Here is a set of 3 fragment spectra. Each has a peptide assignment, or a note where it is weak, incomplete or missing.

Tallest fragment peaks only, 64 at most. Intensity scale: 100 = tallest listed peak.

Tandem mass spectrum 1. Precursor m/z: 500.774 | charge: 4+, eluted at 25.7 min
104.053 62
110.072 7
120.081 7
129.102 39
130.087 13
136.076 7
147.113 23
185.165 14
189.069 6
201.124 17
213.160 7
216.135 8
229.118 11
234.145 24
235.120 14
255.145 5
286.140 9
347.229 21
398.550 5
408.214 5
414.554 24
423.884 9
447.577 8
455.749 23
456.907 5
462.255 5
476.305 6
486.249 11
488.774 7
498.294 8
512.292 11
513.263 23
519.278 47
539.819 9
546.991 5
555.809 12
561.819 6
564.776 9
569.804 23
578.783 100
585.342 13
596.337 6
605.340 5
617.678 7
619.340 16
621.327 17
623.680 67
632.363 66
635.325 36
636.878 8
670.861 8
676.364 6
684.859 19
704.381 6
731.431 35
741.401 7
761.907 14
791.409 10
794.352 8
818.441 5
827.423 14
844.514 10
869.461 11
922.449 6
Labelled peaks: 147.113 y1; 234.145 y2; 347.229 y3; 462.255 y4; 519.278 y5; 632.363 y6; 731.431 y7; 844.514 y8; 539.819 y10²⁺; 546.991 y14³⁺; 585.342 y15³⁺; 623.680 y16³⁺; 794.352 b6; 922.449 b7; 578.783 b9²⁺; 635.325 b10²⁺; 423.884 b10³⁺; 684.859 b11²⁺; 456.907 b11³⁺; 741.401 b12²⁺; 827.423 b14²⁺; 129.102 y1-H2O; 130.087 y1-NH3; 216.135 y2-H2O; 185.165 IV-CO internal; 201.124 LS internal; 213.160 IV internal; 229.118 DL internal; 235.120 PH internal; 286.140 IGD internal; 104.053 imm. M; 110.072 imm. H; 136.076 imm. Y
Candidate: MDDRYLKPHIVIGDLSK
How sure: 0.99

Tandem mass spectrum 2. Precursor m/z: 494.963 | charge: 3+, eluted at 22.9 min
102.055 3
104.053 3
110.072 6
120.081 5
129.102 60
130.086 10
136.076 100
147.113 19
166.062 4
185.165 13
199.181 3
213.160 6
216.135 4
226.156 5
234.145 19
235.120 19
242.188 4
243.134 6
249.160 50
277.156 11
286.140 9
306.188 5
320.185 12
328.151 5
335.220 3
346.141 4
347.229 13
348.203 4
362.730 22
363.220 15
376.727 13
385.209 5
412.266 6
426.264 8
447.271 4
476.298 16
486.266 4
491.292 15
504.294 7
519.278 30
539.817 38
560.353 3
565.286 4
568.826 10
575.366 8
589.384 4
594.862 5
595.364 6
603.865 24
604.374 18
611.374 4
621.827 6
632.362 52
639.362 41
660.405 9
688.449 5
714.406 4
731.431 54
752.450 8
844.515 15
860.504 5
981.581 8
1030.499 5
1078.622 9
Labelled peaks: 147.113 y1; 234.145 y2; 347.229 y3; 519.278 y5; 632.362 y6; 731.431 y7; 844.515 y8; 981.581 y9; 491.292 y9²⁺; 1078.622 y10; 539.817 y10²⁺; 603.865 y11²⁺; 660.405 y12²⁺; 277.156 b2; 639.362 b5; 320.185 b5²⁺; 752.450 b6; 376.727 b6²⁺; 426.264 b7²⁺; 568.826 b10²⁺; 129.102 y1-H2O; 130.086 y1-NH3; 216.135 y2-H2O; 714.406 y7-NH3; 594.862 y11-H2O²⁺; 249.160 a2; 185.165 IV-CO internal; 213.160 IV internal; 226.156 KP internal; 235.120 PH internal; 242.188 LK internal; 286.140 IGD internal; 348.203 PHI internal; 385.209 VIGD internal; 447.271 PHIV internal; 476.298 LKPH internal; 560.353 PHIVI internal; 110.072 imm. H; 136.076 imm. Y; 595.364 y11-H2O²⁺ isotope
Candidate: YLKPHIVIGDLSK
How sure: 0.99

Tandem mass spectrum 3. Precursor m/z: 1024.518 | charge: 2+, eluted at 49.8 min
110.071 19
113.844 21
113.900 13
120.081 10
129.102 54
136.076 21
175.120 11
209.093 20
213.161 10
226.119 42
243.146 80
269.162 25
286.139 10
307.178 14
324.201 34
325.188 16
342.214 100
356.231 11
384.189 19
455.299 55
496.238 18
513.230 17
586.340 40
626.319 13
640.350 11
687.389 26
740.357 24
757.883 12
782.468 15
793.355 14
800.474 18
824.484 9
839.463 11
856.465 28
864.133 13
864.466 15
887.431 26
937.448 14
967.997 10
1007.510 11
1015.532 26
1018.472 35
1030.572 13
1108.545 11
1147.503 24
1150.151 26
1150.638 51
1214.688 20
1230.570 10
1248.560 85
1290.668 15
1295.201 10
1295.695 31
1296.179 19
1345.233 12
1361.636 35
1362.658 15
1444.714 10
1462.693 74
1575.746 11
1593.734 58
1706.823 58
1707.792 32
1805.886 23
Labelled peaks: 269.162 y2; 384.189 y3; 513.230 y4; 626.319 y5; 740.357 y6; 887.431 y7; 1018.472 y8; 1147.503 y9; 1248.560 y10; 1361.636 y11; 1462.693 y12; 1593.734 y13; 1706.823 y14; 1805.886 y15; 243.146 b2; 342.214 b3; 455.299 b4; 586.340 b5; 687.389 b6; 800.474 b7; 1030.572 b9; 226.119 b2-NH3; 324.201 b3-H2O; 325.188 b3-NH3; 782.468 b7-H2O; 1290.668 b11-H2O; 213.161 VL internal; 110.071 imm. H; 120.081 imm. F
Candidate: NKVLMTITEMFNLEDHL
How sure: 0.65
Not ruled out: NKVIMTITEMFNLEDHI, 0.30

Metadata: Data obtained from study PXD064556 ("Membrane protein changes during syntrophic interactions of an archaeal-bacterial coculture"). The study covers Nitratidesulfovibrio vulgaris str. Hildenborough and Methanococcus maripaludis S2. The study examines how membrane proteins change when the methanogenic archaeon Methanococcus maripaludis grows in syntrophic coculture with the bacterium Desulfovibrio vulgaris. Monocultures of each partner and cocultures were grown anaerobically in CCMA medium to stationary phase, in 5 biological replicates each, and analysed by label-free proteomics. Recorded for this sample: treatment: monoculture; material: whole cells; medium: CCMA medium, anaerobic, 37 °C; time: stationary phase. Protease used: trypsin. Fragmentation was carried out by HCD, with Orbitrap Exploris 480 as the instrument.